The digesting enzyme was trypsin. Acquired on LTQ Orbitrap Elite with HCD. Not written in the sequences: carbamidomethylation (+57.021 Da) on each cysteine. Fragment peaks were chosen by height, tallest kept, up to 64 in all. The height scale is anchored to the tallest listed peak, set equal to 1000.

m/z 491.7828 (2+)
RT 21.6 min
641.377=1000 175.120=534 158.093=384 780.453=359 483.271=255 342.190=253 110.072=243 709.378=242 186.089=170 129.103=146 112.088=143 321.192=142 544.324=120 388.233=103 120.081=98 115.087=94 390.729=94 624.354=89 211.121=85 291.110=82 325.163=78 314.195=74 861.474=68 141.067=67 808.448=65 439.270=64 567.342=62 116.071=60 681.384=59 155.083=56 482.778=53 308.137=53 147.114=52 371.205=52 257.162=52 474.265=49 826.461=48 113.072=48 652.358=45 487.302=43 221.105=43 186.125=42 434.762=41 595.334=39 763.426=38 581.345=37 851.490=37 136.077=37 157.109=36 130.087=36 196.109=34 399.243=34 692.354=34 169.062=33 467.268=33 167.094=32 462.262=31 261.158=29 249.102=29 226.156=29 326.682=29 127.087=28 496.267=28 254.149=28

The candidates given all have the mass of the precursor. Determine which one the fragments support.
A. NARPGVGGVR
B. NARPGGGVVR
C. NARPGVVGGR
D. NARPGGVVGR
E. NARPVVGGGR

Answer: A (NARPGVGGVR). Count the b and y ions that match: 16 for A, 12 for B, 13 for C, 13 for D and 9 for E.

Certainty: 0.99
Matched peaks:
m/z 641.38: y7
m/z 175.12: y1
m/z 158.09: a2
m/z 780.45: y8-NH3
m/z 483.27: precursor-NH3(2+)
m/z 342.19: b3
m/z 709.38: b8
m/z 186.09: b2
m/z 112.09: Imm-R-NH3
m/z 321.19: y7(2+)
m/z 544.32: y6
m/z 388.23: y4
m/z 390.73: y8-NH3(2+)
m/z 624.35: y7-NH3
m/z 325.16: b3-NH3
m/z 314.20: a3
m/z 808.45: b9
m/z 567.34: a6
m/z 681.38: a8
m/z 155.08: internal PG
m/z 482.78: precursor-H2O(2+)
m/z 371.21: y4-NH3
m/z 257.16: y2-NH3
m/z 652.36: b7
m/z 487.30: y5
m/z 434.76: y9(2+)
m/z 595.33: b6
m/z 851.49: y9-NH3
m/z 157.11: y1-H2O
m/z 399.24: y8(2+)
m/z 692.35: b8-NH3
m/z 169.06: b2-NH3
m/z 467.27: internal PGVGGV
m/z 326.68: b7(2+)
m/z 127.09: internal PG-CO
m/z 496.27: b5
m/z 254.15: internal PGV